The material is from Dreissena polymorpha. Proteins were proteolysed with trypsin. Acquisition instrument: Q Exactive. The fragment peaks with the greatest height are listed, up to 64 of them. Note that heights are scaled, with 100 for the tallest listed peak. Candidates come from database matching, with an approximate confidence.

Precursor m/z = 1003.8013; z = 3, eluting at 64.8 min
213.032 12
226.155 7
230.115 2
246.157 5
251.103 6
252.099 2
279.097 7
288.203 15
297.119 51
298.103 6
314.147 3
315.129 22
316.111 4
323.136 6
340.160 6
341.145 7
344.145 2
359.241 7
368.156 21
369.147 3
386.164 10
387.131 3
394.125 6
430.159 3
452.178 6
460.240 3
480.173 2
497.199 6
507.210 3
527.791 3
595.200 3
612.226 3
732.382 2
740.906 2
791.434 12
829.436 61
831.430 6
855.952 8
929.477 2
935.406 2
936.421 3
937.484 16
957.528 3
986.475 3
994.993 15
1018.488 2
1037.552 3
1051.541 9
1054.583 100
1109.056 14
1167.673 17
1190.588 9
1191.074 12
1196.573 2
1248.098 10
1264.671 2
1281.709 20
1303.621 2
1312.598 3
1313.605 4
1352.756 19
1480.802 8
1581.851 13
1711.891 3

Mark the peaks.
mz,ion
246.16,y2 +AR
359.24,y3 +I
732.38,y6 +C[Carbamidomethyl]NV
829.44,y7 +P
957.53,y8 +K
1054.58,y9 +P
527.79,y9++
1167.67,y10 +L
1281.71,y11 +N
1352.76,y12 +A
1480.80,y13 +Q
740.91,y13++
1581.85,y14 +T
791.43,y14++
855.95,y15++ +E
937.48,y16++ +Y
994.99,y17++ +D
1051.54,y18++ +L
1109.06,y19++ +D
1190.59,y20++ +Y
1248.10,y21++ +D
315.13,b3 +EAN
386.16,b4 +A
1037.55,y9-NH3
1264.67,y11-NH3
986.48,y17-NH3++
1303.62,y22-H2O++
297.12,b3-H2O
298.10,b3-NH3
368.16,b4-H2O
369.15,b4-NH3
497.20,b5-H2O
612.23,b6-H2O
226.16,internal PK
230.12,internal TQ
251.10,internal DY-CO
279.10,internal DY
314.15,internal QAN
344.15,internal DLD
394.13,internal DYD
430.16,internal NAED
507.21,internal DYDL

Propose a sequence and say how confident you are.
EANAEDYDLDYETQANLPKPC[Carbamidomethyl]NVIAR
Confidence in the match: 99%

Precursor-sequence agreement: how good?
Calculated m/z: 1003.8013; error: 0.0 ppm.

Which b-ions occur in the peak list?
b3 and b4.

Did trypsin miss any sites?
Missed sites: 0.

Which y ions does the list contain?
y2, y3, y6, y7, y8, y9, y10, y11, y12, y13, y14, y15, y16, y17, y18, y19, y20 and y21.